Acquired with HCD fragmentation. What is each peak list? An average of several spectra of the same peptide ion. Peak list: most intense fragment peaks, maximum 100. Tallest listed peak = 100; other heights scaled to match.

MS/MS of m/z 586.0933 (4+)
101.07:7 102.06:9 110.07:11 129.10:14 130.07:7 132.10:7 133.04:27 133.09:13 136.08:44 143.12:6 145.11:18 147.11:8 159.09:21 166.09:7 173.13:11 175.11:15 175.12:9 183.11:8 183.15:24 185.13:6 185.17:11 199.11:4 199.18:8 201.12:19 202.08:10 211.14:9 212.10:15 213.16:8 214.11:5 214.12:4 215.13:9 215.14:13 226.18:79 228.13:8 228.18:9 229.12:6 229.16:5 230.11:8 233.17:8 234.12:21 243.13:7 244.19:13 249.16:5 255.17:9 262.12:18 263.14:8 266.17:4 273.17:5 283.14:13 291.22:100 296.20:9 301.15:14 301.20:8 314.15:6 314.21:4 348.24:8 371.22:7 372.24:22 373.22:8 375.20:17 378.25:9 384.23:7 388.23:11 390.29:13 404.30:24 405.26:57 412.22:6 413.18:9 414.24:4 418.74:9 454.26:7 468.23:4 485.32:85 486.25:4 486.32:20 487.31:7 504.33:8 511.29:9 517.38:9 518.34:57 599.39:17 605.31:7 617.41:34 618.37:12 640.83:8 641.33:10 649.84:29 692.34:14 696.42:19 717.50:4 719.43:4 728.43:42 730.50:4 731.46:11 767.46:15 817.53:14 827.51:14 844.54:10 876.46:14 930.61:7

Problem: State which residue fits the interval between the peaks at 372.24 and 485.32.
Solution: For a gap of 113.08, the match is leucine or isoleucine (L/I), with residue mass 113.08.

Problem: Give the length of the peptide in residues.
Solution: It contains 19 residues.

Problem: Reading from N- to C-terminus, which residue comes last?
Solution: Lysine (K).

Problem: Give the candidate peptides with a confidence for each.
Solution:
1. [iTRAQ4plex]-QVIPNAC[Carbamidomethyl]ATQAILSIVLNK[iTRAQ4plex]: high, 99%

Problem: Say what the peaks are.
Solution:
ion	m/z
y_1+	291.22
b_3+	485.32
y_2+	405.26
y_3+	518.34
y_4+	617.41
Imm-C(cam)	133.04
b_2+	372.24
b_5+	696.42
cleaved tag	145.11
b_6+	767.46
internal ATQ	301.15
y_6+	817.53
internal PNA	283.14
y_2-NH3+	388.23
internal ILS-H2O	296.20
y_7+	930.61
Imm-Q	101.07
b_1+	273.17
internal TQAI	414.24
y_5+	730.50
internal ILS	314.21

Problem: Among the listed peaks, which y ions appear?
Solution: y1, y2, y3, y4, y5, y6 and y7.

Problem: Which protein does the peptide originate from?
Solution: Ubiquitin carboxyl-terminal hydrolase UCH54 (UCH54, Q8IIJ6), residues 139 to 157.